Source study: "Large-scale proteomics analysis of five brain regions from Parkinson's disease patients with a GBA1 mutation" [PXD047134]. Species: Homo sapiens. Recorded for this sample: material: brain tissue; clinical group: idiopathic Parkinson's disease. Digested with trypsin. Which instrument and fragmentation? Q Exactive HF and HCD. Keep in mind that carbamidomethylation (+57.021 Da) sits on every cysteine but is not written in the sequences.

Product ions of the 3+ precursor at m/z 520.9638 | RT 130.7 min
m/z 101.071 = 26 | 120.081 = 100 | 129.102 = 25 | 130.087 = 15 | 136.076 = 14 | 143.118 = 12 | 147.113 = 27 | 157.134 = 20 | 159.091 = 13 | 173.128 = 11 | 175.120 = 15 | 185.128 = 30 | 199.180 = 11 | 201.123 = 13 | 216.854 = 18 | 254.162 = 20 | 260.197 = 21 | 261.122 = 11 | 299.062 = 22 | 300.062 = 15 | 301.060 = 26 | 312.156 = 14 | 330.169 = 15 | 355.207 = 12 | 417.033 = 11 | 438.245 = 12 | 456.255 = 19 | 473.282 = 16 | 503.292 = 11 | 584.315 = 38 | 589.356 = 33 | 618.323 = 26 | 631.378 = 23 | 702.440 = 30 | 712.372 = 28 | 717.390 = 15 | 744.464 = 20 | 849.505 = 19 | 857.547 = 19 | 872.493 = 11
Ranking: {"RPTTQQFIDTIIK": "very strong"}
Chemical formula: C70H117N19O21
Share of listed intensity explained: 51%
Cleavages seen: 9 of 12
Protein: BMP/retinoic acid-inducible neural-specific protein 1 (BRINP1, O60477)
Position in protein: 111-123
Neutral mass: 1559.870 Da
Identified fragments: 101.07 imm. Q | 120.08 imm. F | 129.10 y1-H2O | 130.09 y1-NH3 | 147.11 y1 | 254.16 b2 | 260.20 y2 | 355.21 b3 | 438.25 b4-H2O | 456.26 b4 | 584.32 b5 | 589.36 y5 | 702.44 y6 | 712.37 b6 | 849.51 y7